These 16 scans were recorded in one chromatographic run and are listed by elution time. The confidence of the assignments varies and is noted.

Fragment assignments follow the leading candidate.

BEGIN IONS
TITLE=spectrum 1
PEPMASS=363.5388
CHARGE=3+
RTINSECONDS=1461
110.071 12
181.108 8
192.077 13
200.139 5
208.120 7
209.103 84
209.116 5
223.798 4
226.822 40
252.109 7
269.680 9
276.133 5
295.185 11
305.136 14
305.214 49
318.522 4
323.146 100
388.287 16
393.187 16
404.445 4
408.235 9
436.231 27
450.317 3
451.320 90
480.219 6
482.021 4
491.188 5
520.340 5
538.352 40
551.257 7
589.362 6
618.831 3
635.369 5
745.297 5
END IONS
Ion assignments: [(451.320, "y1"), (538.352, "y2"), (269.680, "y2++"), (209.103, "b2"), (323.146, "b3"), (436.231, "b4"), (551.257, "b5"), (276.133, "b5++"), (520.340, "y2-H2O"), (635.369, "y3-H2O"), (305.136, "b3-H2O"), (181.108, "a2"), (408.235, "a4"), (252.109, "internal HN"), (480.219, "internal HNLD"), (110.071, "immonium H"), (305.214, "whole tag")]
Candidates, best first:
1. AHNLDSK[+304.2071] - very strong

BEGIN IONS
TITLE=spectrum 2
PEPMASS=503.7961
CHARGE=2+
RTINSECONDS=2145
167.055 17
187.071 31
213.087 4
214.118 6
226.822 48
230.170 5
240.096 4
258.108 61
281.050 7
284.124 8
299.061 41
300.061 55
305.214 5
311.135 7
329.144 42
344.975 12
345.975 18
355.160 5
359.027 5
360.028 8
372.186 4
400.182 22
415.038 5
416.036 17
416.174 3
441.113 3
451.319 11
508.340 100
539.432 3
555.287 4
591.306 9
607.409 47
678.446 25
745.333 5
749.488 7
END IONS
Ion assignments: [(451.319, "y1"), (508.340, "y2"), (607.409, "y3"), (678.446, "y4"), (749.488, "y5"), (187.071, "b2"), (258.108, "b3"), (329.144, "b4"), (400.182, "b5"), (240.096, "b3-H2O"), (311.135, "b4-H2O"), (372.186, "a5"), (214.118, "internal AAA"), (305.214, "whole tag")]
Candidates, best first:
1. DAAAAVGK[+304.2071] - very strong

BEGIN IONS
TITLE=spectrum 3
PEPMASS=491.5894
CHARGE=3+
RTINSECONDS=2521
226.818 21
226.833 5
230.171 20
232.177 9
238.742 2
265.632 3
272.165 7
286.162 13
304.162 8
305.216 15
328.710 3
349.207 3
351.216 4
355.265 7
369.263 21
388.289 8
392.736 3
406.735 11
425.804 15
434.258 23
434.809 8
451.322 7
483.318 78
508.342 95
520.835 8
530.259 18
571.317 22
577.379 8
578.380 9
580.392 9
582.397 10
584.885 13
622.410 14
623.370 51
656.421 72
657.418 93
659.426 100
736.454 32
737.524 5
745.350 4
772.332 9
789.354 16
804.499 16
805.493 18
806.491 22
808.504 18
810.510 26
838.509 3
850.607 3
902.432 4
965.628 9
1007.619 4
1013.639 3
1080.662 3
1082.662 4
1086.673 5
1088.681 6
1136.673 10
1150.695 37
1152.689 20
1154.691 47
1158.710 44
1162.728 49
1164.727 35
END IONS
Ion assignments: [(304.162, "y2"), (530.259, "y4"), (265.632, "y4++"), (789.354, "y6"), (902.432, "y7"), (434.258, "b1"), (571.317, "b2"), (286.162, "b2++"), (406.735, "b4++"), (772.332, "y6-NH3"), (305.216, "whole tag")]
Candidates, best first:
1. [+304.2071]-EHLQMPEQ[+0.9840]R - very weak

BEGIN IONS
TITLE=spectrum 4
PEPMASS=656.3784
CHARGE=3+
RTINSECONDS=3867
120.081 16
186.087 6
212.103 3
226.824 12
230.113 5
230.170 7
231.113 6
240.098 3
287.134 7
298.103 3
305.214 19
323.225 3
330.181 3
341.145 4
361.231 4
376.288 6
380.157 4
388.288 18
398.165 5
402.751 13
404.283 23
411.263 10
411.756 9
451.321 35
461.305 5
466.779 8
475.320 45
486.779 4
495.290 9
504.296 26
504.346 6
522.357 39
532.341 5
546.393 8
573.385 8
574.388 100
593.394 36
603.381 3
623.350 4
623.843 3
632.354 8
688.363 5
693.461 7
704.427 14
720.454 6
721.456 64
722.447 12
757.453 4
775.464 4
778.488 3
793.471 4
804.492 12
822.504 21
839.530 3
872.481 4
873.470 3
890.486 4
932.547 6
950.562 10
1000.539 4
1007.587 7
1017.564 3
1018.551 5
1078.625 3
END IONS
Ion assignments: no assignments
Candidates, best first: none found

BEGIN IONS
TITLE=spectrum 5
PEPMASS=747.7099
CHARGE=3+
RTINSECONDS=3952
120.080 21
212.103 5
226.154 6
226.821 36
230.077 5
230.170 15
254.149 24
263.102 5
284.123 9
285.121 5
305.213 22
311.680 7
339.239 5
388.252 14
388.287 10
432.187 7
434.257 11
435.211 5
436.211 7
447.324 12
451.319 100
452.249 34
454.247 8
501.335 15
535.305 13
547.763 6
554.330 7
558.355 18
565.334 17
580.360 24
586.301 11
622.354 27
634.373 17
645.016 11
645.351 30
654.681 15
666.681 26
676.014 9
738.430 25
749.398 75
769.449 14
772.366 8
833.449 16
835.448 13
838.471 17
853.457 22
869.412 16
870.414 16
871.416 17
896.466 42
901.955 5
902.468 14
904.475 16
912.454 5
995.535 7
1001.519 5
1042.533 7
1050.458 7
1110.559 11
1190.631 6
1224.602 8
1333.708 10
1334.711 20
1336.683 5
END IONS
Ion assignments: [(451.319, "y1"), (580.360, "y2"), (738.430, "y4"), (853.457, "y5"), (434.257, "b1"), (535.305, "b2"), (634.373, "b3"), (749.398, "b4"), (896.466, "b5"), (995.535, "b6"), (1110.559, "b7"), (1224.602, "b8"), (835.448, "y5-H2O"), (120.080, "immonium F"), (305.213, "whole tag")]
Candidates, best first:
1. [+304.2071]-ETVDFVDNYDGTEK[+304.2071] picked at isotope +1 - very strong

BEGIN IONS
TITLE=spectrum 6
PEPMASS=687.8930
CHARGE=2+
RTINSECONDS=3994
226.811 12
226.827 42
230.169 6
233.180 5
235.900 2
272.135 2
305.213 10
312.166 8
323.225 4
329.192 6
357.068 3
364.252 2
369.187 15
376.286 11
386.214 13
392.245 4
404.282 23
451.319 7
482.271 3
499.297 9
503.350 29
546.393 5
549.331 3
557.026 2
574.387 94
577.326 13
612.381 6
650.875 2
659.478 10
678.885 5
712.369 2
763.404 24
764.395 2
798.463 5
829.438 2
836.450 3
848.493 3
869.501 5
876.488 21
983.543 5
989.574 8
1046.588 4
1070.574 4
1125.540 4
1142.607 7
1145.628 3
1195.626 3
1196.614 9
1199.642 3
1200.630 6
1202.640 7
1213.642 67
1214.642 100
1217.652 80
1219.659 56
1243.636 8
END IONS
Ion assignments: [(329.192, "y3"), (386.214, "y4"), (499.297, "y5"), (612.381, "y6"), (798.463, "y7"), (869.501, "y8"), (983.543, "y9"), (392.245, "b1"), (577.326, "b3"), (763.404, "b4"), (876.488, "b5"), (989.574, "b6"), (1046.588, "b7"), (312.166, "y3-NH3"), (369.187, "y4-NH3"), (482.271, "y5-NH3"), (364.252, "a1"), (549.331, "a3"), (848.493, "a5"), (678.885, "prec-H2O++"), (305.213, "whole tag")]
Candidates, best first:
1. [+304.2071]-SNAWLIGPGR - very strong

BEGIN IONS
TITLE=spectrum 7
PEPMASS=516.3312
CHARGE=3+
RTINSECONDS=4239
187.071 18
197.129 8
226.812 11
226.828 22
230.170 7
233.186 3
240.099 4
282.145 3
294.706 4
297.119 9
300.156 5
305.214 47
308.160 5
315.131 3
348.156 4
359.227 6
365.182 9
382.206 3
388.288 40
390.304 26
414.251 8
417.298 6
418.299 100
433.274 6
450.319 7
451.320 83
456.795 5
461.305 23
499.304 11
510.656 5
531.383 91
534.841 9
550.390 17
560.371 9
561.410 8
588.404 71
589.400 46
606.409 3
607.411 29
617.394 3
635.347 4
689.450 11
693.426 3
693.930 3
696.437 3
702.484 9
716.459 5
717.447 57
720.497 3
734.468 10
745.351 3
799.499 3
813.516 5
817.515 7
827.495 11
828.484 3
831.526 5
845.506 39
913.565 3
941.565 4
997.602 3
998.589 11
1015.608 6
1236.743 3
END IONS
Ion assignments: no assignments
Candidates, best first: none found

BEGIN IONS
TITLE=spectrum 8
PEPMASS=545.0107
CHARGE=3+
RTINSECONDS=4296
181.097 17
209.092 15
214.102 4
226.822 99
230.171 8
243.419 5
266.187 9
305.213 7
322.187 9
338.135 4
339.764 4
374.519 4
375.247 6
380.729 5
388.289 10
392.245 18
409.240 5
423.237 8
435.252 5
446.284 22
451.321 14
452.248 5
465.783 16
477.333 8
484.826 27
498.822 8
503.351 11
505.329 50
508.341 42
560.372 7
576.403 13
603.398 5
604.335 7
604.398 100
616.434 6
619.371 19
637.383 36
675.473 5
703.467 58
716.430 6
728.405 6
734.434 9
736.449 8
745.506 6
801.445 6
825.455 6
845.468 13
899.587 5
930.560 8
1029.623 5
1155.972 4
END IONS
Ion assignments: [(451.321, "y1"), (508.341, "y2"), (637.383, "y3"), (734.434, "y4"), (409.240, "y5++"), (930.560, "y6"), (465.783, "y6++"), (1029.623, "y7"), (392.245, "b1"), (505.329, "b2"), (604.398, "b3"), (703.467, "b4"), (899.587, "b6"), (619.371, "y3-H2O"), (716.430, "y4-H2O"), (477.333, "a2"), (576.403, "a3"), (675.473, "a4"), (181.097, "internal T[-18.0106]P"), (305.213, "whole tag")]
Candidates, best first:
1. [+304.2071]-SLVVLT[-18.0106]PEGK[+304.2071] - strong

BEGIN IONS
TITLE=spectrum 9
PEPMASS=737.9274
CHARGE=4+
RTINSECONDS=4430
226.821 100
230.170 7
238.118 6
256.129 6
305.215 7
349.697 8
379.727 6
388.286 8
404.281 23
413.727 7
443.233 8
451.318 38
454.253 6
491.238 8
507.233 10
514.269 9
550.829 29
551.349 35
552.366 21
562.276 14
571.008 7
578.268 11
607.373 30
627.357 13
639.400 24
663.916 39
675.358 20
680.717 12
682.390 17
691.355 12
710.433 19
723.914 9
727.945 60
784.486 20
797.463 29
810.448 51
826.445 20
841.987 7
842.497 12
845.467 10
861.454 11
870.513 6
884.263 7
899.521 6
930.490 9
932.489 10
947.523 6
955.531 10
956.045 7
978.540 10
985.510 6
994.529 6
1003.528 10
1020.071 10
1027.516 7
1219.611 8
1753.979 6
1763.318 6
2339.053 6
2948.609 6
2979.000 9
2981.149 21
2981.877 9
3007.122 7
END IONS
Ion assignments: [(451.318, "y1"), (552.366, "y2"), (639.400, "y3"), (710.433, "y4"), (797.463, "y5"), (691.355, "y11++"), (550.829, "b4++"), (607.373, "b5++"), (663.916, "b6++"), (727.945, "b7++"), (784.486, "b8++"), (841.987, "b9++"), (870.513, "b10++"), (956.045, "b12++"), (1020.071, "b13++"), (947.523, "b12-NH3++"), (305.215, "whole tag")]
Candidates, best first:
1. [+304.2071]-AYK[+304.2071]EILQIN[+0.9840]GGNQLSASTK[+304.2071] - strong

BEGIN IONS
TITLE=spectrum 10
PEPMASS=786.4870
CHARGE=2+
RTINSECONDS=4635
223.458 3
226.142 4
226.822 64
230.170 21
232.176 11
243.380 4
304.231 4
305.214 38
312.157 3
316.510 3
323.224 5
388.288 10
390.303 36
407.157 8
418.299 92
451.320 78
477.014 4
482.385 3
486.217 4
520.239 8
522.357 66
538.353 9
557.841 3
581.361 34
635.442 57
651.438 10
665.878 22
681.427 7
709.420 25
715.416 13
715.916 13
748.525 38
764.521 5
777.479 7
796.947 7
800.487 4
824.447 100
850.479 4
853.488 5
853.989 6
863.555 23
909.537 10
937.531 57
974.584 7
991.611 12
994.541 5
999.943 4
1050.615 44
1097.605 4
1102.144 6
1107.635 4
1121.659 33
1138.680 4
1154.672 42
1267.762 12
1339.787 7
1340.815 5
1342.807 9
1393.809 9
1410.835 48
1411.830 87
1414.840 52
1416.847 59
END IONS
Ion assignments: [(451.320, "y1"), (522.357, "y2"), (635.442, "y3"), (748.525, "y4"), (863.555, "y5"), (991.611, "y6"), (1154.672, "y7"), (418.299, "b1"), (581.361, "b2"), (709.420, "b3"), (824.447, "b4"), (937.531, "b5"), (1050.615, "b6"), (1121.659, "b7"), (974.584, "y6-NH3"), (390.303, "a1"), (681.427, "a3"), (909.537, "a5"), (777.479, "prec-H2O++"), (407.157, "internal YQD"), (520.239, "internal YQDI"), (305.214, "whole tag")]
Candidates, best first:
1. [+304.2071]-IYQDILAK[+304.2071] - very strong

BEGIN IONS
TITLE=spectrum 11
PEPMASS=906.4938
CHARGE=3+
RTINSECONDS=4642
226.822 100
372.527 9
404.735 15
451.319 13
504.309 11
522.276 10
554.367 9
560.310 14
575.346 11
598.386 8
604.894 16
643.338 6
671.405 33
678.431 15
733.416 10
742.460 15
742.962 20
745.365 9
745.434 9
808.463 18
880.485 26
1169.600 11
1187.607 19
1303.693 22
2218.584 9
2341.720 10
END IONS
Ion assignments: [(451.319, "y1"), (671.405, "y3"), (808.463, "y4"), (404.735, "y4++"), (560.310, "y7++"), (1303.693, "y9"), (504.309, "b2"), (575.346, "b3"), (733.416, "b5"), (880.485, "b6"), (1187.607, "b9"), (1169.600, "b9-H2O")]
Candidates, best first:
1. [+304.2071]-AQATGFYGSLLPSPDVHGYK[+304.2071] picked at isotope +1 - very strong

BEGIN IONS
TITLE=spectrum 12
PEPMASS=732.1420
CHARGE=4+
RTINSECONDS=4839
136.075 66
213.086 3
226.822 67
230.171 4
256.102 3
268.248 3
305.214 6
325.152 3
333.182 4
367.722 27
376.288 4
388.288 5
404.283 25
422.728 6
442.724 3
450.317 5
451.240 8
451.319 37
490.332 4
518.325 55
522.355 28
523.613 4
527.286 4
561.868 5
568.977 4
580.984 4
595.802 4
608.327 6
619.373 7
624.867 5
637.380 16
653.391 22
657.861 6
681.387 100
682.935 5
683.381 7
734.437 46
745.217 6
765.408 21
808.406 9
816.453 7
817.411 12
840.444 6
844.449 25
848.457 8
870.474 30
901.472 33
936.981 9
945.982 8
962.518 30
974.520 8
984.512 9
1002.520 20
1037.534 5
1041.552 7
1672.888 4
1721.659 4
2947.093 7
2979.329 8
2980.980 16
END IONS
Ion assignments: no assignments
Candidates, best first: no peptide assigned

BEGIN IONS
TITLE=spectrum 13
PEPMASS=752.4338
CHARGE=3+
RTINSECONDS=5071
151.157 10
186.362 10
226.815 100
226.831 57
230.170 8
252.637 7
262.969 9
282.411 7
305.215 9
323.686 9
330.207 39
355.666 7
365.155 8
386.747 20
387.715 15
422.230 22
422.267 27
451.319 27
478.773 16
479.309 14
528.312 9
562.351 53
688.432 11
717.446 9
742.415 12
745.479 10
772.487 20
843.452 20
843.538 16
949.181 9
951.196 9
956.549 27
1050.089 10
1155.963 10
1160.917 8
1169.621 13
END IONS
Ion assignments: [(451.319, "y1"), (742.415, "y4"), (843.452, "y5"), (422.230, "y5++"), (956.549, "y6"), (478.773, "y6++"), (528.312, "y7++"), (562.351, "b3"), (772.487, "b5"), (305.215, "whole tag")]
Candidates, best first:
1. [+304.2071]-GSLPIALDEVITD[-18.0106]GHK[+304.2071] - strong

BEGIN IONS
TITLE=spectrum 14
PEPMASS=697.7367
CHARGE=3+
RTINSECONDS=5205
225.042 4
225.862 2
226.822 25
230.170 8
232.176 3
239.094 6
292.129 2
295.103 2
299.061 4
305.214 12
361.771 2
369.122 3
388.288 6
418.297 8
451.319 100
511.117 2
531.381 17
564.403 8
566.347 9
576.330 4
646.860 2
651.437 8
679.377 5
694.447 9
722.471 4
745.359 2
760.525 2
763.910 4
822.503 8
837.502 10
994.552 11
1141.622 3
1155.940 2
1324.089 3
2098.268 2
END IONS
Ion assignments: [(451.319, "y1"), (564.403, "y2"), (651.437, "y3"), (722.471, "y4"), (837.502, "y5"), (418.297, "b1"), (531.381, "b2"), (694.447, "b3"), (822.503, "b4"), (994.552, "b6"), (1141.622, "b7"), (292.129, "internal YQ"), (305.214, "whole tag")]
Candidates, best first:
1. [+304.2071]-LLYQN[+0.9840]GFLDASLK[+304.2071] - strong

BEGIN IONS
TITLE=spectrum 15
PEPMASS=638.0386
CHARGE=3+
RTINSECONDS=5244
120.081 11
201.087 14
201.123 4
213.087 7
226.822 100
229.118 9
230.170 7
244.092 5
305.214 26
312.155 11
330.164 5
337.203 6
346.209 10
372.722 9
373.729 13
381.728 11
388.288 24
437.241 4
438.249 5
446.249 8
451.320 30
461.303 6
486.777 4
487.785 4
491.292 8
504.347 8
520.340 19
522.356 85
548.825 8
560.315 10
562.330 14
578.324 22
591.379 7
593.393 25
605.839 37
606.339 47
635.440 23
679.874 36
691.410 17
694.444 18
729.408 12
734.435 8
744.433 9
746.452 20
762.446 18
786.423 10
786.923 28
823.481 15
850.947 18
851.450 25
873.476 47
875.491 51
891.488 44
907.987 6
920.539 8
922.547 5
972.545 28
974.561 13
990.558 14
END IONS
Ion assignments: [(522.356, "y2"), (593.393, "y3"), (694.444, "y4"), (823.481, "y5"), (922.547, "y6"), (578.324, "b2"), (691.410, "b3"), (762.446, "b4"), (891.488, "b5"), (990.558, "b6"), (504.347, "y2-H2O"), (560.315, "b2-H2O"), (744.433, "b4-H2O"), (873.476, "b5-H2O"), (972.545, "b6-H2O"), (312.155, "internal VET-H2O"), (330.164, "internal VET"), (734.435, "internal ETAK[+304.2071]"), (305.214, "whole tag")]
Candidates, best first:
1. [+304.2071]-W[+15.9949]ALAEVVETAK[+304.2071]A - weak

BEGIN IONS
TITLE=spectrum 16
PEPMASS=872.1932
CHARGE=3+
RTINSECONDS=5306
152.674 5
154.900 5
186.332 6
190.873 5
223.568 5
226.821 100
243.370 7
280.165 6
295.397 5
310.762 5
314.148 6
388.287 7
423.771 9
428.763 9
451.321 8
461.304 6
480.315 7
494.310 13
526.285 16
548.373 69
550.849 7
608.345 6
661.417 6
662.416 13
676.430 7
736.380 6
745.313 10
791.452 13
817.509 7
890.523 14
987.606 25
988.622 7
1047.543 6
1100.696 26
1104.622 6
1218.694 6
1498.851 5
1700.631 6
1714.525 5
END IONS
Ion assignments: [(451.321, "y1"), (548.373, "y2"), (662.416, "y3"), (791.452, "y4"), (890.523, "y5"), (1104.622, "y7"), (661.417, "b3"), (817.509, "b5"), (987.606, "b7"), (494.310, "b7++"), (1100.696, "b8"), (550.849, "b8++"), (428.763, "b6-H2O++"), (526.285, "internal PTVLD")]
Candidates, best first:
1. LK[+304.2071]DGVGLLPTVLDVVENPK[+304.2071] - very strong

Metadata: Digestion: trypsin. The mass spectrometer used for acquisition was Orbitrap Fusion Lumos.